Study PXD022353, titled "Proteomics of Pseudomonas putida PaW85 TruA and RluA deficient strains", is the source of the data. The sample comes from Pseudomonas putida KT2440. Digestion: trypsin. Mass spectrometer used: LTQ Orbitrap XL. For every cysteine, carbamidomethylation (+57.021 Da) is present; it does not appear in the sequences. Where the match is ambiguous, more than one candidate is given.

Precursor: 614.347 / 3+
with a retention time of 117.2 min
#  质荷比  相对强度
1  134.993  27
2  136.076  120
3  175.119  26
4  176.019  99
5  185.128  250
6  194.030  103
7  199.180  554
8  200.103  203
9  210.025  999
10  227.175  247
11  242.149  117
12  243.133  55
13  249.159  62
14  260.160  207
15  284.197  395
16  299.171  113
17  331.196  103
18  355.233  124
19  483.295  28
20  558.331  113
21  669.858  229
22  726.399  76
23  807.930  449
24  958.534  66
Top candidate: LIYLGVSHTLADTPGKR (90%)
Elemental formula: C83H137N23O24
Matched intensity: 39%
Protein's organism: Pseudomonas putida
Precursor neutral mass: 1840.019 Da
Peak annotations:
ion	m/z
Y immonium	136.076
y1	175.119
a2	199.180
b2	227.175
y5	558.331
y13²⁺	669.858
y14²⁺	726.399
y15²⁺	807.930
y9	958.534